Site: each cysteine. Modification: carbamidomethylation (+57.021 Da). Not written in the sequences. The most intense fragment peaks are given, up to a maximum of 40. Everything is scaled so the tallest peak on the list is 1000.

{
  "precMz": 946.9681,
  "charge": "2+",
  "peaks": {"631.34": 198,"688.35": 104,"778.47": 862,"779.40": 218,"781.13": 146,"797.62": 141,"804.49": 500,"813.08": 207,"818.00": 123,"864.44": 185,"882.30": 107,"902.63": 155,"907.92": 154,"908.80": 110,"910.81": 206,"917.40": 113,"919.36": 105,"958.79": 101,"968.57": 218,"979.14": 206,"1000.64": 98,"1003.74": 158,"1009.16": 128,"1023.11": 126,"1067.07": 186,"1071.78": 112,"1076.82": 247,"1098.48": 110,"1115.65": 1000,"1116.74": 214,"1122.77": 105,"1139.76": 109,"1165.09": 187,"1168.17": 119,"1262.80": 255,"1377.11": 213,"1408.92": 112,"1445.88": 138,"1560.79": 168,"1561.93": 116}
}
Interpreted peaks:
804.49  y7+
917.40  y8+ +I
1115.65  y10+ +PT
1262.80  y11+ +F
813.08  y14++ +TFN
631.34  b5+
778.47  b6+ +F
1445.88  b12+
1560.79  b13+ +D
781.13  b13++
779.40  b6+ M+1
1116.74  y10+ M+1
1561.93  b13+ M+1
Interpretation: [+26.0157]-EITFNFPTIDKLDGQE
How sure: 75%
Competing matches: none of these, probability 25%
Measured neutral mass: 1891.922 Da

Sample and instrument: The sample under study is from Arabidopsis thaliana. The protease used was trypsin. The instrument was LTQ Orbitrap Velos. The fragment scans are low resolution (about ±0.5 m/z).